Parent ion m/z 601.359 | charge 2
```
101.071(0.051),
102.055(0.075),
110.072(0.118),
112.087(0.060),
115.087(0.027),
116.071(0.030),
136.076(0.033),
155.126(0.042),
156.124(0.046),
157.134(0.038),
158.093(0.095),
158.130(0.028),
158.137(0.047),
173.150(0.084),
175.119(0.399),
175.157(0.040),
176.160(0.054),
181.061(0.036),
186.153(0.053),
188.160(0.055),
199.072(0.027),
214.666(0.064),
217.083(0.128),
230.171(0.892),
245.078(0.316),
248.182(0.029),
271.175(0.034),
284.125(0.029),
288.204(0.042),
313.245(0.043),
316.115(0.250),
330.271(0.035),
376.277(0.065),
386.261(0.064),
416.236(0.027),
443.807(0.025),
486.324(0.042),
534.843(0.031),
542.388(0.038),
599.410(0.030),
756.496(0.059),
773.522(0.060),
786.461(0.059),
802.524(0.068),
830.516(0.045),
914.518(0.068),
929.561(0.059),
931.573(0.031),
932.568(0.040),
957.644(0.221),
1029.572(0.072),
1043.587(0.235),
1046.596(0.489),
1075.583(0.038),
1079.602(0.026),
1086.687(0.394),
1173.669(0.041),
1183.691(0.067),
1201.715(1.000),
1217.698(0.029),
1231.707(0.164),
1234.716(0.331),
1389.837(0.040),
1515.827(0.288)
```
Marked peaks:
101.071  imm Q
102.055  imm E
112.087  imm R-NH3
158.093  y1-NH3+
175.119  y1+
217.083  a2+
230.171  intact tag
245.078  b2+
271.175  y2-NH3+
288.204  y2+
316.115  b3+
443.807  y5++
534.843  y7-H2O++
542.388  internal AIK[+229.1629]
599.410  internal IK[+229.1629]Q
756.496  y4-NH3+
773.522  y4+
786.461  b5+
914.518  b6+
957.644  y6+
1086.687  y7+
1201.715  precursor+
Top hit: DEAIK[+229.1629]QLR
Conf.: high
Lower-ranked matches: n/a
Chemical formula: C49[13C]4H93N14[15N]O16
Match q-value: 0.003
Protein: Myosin-9 (MYH9, P35579)
Residues: 1634-1641
Precursor neutral mass: 1200.703 Da

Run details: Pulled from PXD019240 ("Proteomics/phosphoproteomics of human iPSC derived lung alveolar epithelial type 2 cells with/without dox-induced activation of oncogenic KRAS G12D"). The sample originates from Homo sapiens. Sample details: strain: iPSC line with NKX2-1 GFP and SFTPC tdTomato reporters; material: iPSC-derived alveolar epithelial type 2 cells; genotype: doxycycline-inducible KRAS G12D in AAVS1; extract: whole proteome; tmt mix: doxycycline vs vehicle. Digestion of the proteins employed trypsin. Spectra from Q Exactive HF-X. Fragments with a clear isotope pattern were recalculated as singly charged ions.